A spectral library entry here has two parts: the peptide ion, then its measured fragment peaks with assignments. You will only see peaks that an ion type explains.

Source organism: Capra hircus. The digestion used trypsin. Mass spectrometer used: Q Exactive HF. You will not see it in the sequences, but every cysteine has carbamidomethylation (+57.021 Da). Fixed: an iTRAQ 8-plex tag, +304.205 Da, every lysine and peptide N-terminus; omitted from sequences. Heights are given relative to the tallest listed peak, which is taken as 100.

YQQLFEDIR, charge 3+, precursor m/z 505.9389
• 101.071 : 50 immonium Q
• 136.076 : 66 immonium Y
• 158.093 : 10 y1-NH3
• 175.119 : 38 y1
• 271.178 : 7 y2-NH3
• 288.203 : 100 y2
• 392.146 : 9 internal-FED
• 403.230 : 8 y3
• 440.277 : 10 a1
• 468.271 : 59 b1
• 532.275 : 11 y4
• 568.344 : 6 a2
• 596.335 : 22 b2
• 679.343 : 33 y5
• 724.391 : 11 b3
• 792.432 : 12 y6
P(correct): 99%

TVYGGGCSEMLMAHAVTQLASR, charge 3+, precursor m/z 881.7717
• 102.055 : 18 immonium E
• 104.053 : 43 immonium M
• 110.071 : 100 immonium H
• 133.043 : 16 immonium C(cam)
• 136.076 : 15 immonium Y
• 175.119 : 22 y1
• 181.109 : 17 internal-AH-CO
• 209.104 : 43 internal-AH
• 217.082 : 11 internal-SE
• 245.126 : 11 y2-NH3
• 280.141 : 14 internal-AHA
• 333.188 : 12 y3
• 406.256 : 36 b1
• 487.315 : 12 b2-H2O
• 505.327 : 45 b2
• 668.388 : 28 b3
• 675.379 : 34 y6
• 725.411 : 15 b4
• 774.447 : 48 y7
• 782.434 : 13 b5
• 839.452 : 23 b6
• 845.484 : 78 y8
• 982.543 : 51 y9
• 999.489 : 17 b7
• 1053.579 : 41 y10
• 1068.497 : 11 b8-H2O
• 1086.522 : 10 b8
• 1184.623 : 35 y11
• 1215.559 : 41 b9
• 1297.703 : 14 y12
• 1346.604 : 18 b10
P(correct): 99%

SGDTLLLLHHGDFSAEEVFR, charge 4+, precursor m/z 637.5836
• 102.055 : 13 immonium E
• 110.071 : 100 immonium H
• 175.119 : 27 y1
• 195.088 : 7 internal-HG
• 199.181 : 12 internal-LL-CO
• 227.175 : 7 internal-LL
• 251.150 : 6 internal-LH
• 275.125 : 14 internal-HH
• 305.161 : 14 y2-NH3
• 310.115 : 12 internal-HGD
• 322.188 : 12 y2
• 364.235 : 14 internal-LLH
• 392.240 : 13 b1
• 421.253 : 16 y3
• 550.301 : 17 y4
• 564.290 : 60 b3
• 665.337 : 46 b4
• 679.341 : 20 y5
• 750.381 : 18 y6
• 778.420 : 28 b5
• 837.404 : 7 y7
• 891.504 : 16 b6
• 984.478 : 20 y8
• 1156.526 : 29 y10
• 1293.597 : 17 y11
P(correct): 99%

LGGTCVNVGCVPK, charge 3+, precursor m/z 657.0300
• 133.043 : 30 immonium C(cam)
• 186.123 : 9 internal-VN-CO
• 214.119 : 15 internal-VN
• 218.059 : 9 internal-GC
• 274.688 : 33 y2²⁺
• 305.208 : 14 intact tag
• 418.293 : 34 b1
• 451.315 : 35 y1
• 475.314 : 12 b2
• 532.337 : 11 b3
• 548.367 : 100 y2
• 615.374 : 12 b4-H2O
• 633.383 : 17 b4
• 765.419 : 10 a5
• 793.415 : 41 b5
• 864.488 : 16 y5
• 892.482 : 19 b6
• 1006.527 : 43 b7
P(correct): 99%

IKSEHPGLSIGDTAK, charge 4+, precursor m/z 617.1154
• 110.071 : 82 immonium H
• 155.081 : 45 internal-PG
• 305.211 : 18 intact tag
• 401.912 : 34 b5³⁺
• 418.292 : 16 b1
• 425.799 : 11 b2²⁺
• 451.314 : 56 y1
• 453.270 : 54 b7³⁺
• 490.967 : 11 b8³⁺
• 519.978 : 13 b9³⁺
• 522.352 : 38 y2
• 533.836 : 100 b4²⁺
• 602.366 : 90 b5²⁺
• 623.401 : 18 y3
• 679.403 : 15 b7²⁺
• 770.461 : 12 b9-H2O²⁺
• 795.446 : 29 y5
P(correct): 99%